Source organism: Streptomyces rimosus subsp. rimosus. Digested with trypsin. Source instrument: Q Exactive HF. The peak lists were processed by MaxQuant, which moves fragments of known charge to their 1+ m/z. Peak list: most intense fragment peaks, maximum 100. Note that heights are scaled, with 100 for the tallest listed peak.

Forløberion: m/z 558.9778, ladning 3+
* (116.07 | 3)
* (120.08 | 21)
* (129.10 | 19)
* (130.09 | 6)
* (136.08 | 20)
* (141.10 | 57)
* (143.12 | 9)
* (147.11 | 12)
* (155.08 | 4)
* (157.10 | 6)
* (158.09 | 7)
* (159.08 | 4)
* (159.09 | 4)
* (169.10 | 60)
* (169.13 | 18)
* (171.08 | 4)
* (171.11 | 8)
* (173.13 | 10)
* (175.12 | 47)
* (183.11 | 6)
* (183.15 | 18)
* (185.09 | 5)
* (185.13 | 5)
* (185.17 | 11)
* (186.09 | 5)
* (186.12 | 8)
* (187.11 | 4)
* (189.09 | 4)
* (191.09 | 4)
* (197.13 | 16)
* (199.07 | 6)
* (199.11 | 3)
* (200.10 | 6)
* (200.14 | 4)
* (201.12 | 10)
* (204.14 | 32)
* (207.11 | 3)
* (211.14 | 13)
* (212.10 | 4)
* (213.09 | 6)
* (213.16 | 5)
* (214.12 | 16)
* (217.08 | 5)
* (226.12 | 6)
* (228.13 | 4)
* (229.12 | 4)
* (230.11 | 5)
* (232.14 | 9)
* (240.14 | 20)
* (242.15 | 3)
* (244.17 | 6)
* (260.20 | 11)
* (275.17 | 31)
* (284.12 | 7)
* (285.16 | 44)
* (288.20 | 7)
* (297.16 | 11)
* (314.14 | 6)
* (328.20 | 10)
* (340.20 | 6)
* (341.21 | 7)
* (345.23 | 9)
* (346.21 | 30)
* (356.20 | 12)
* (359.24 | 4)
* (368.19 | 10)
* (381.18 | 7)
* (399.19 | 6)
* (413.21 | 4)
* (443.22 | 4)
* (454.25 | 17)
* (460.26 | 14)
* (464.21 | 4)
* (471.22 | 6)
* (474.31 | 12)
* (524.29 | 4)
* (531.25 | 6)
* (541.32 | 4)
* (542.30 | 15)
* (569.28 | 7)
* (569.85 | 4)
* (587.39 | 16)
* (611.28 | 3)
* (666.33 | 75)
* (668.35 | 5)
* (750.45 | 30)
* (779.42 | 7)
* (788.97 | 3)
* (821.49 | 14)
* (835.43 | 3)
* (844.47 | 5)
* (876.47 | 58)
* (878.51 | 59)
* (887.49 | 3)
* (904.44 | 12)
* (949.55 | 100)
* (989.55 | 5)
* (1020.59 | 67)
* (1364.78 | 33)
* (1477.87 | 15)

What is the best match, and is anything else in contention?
{"ESLSLGVLPLPDAAHR": "99%"}

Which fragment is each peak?
175.12 is y1 | 454.25 is y4 | 569.28 is y5 | 666.33 is y6 | 779.42 is y7 | 876.47 is y8 | 989.55 is y9 | 217.08 is b2 | 158.09 is y1-17 | 199.07 is b2-18 | 399.19 is b4-18 | 189.09 is a2 | 284.12 is internal PDA

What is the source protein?
ATP-dependent DNA helicase RecQ (recQ1, A0ABY3YYR1), residues 224 to 239.